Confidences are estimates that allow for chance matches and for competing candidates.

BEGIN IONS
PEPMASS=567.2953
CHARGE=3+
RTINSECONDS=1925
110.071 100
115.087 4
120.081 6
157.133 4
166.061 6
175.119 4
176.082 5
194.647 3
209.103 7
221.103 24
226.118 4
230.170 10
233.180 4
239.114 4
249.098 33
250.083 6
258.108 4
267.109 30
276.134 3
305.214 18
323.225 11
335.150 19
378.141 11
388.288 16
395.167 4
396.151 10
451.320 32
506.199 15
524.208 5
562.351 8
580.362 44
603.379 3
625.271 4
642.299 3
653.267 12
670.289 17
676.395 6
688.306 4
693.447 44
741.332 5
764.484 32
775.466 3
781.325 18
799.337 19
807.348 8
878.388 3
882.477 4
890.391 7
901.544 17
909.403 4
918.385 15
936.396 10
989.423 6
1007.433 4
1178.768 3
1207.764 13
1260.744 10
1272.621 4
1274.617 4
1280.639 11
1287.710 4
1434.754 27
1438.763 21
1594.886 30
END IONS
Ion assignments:
- 110.071: H immonium
- 120.081: F immonium
- 209.103: int HA
- 239.114: a2
- 249.098: b2-H2O
- 258.108: int EQ
- 267.109: b2
- 276.134: int QF
- 305.214: tag ion
- 378.141: b3-H2O
- 395.167: int HEQ
- 396.151: b3
- 451.320: y1
- 506.199: b4-H2O
- 524.208: b4
- 562.351: y2-H2O
- 580.362: y2
- 653.267: b5-H2O
- 693.447: y3
- 764.484: y4
- 781.325: b6-H2O
- 799.337: b6
- 901.544: y5
- 918.385: b7-H2O
- 936.396: b7
- 989.423: b8-H2O
- 1007.433: b8
- 1287.710: y8-NH3
Plausible peptides:
1. EHEQFQHAIEK[TMTpro] | 99%
PTMs: a TMTpro tag on K11; Elemental formula: C69[13C]7H115N19[15N]2O23; Monoisotopic mass: 1698.8650 Da; Mass error: -0.6 ppm; Intensity explained: 62%; Observed mass: 1698.864 Da; Order taken from the database: E1-H2, F5-Q6

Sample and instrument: The sample originates from Rattus norvegicus. The sample: material: hippocampus; time: young adult (8 weeks old at start); tmt mix: ethanol gavage and water gavage rats; fraction: 8. The peptides come from proteins digested with trypsin. Data were collected on Q Exactive HF.